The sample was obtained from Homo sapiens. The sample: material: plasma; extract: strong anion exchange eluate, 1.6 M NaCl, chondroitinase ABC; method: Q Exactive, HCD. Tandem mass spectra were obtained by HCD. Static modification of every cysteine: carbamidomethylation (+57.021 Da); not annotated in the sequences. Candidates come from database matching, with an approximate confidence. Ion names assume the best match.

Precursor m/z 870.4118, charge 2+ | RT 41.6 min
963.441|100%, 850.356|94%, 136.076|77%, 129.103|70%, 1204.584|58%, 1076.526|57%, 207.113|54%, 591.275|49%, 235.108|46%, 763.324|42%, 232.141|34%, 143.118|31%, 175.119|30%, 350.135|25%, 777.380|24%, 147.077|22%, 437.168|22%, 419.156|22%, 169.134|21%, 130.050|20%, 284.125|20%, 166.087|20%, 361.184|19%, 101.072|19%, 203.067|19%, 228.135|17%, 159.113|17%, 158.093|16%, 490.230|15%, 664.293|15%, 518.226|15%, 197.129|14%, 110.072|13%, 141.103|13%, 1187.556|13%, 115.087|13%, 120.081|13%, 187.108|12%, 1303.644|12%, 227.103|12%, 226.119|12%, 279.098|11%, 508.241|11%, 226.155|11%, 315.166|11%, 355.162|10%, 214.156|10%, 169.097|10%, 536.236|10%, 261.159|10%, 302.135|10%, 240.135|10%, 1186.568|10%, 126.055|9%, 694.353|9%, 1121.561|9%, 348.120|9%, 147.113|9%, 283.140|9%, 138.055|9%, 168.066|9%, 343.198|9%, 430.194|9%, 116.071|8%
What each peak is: 175.119 = y1 | 232.141 = y2 | 361.184 = y3 | 490.230 = y4 | 591.275 = y5 | 763.324 = y7 | 850.356 = y8 | 963.441 = y9 | 1076.526 = y10 | 1204.584 = y11 | 1303.644 = y12 | 235.108 = b2 | 350.135 = b3 | 437.168 = b4 | 536.236 = b5 | 664.293 = b6 | 777.380 = b7 | 158.093 = y1-NH3 | 1186.568 = y11-H2O | 1187.556 = y11-NH3 | 419.156 = b4-H2O | 518.226 = b5-H2O | 207.113 = a2 | 508.241 = a5 | 159.113 = int SV-CO | 169.097 = int SV-H2O | 187.108 = int SV | 203.067 = int DS | 228.135 = int VQ | 279.098 = int YD | 284.125 = int DSV-H2O | 302.135 = int DSV | 315.166 = int SVQ | 430.194 = int DSVQ | 101.072 = immonium Q | 136.076 = immonium Y
Proposed peptides:
* AYDSVQIISGDTEEGR, probability 99%
Molecular formula: C72H114N20O30
Theoretical neutral mass: 1738.8010 Da
Precursor error: +4.6 ppm
Share of listed intensity explained: 71%
Backbone bonds with an ion: 13 of 15
Species: Homo sapiens
Order not shown by the fragments: A1-Y2, G10-D11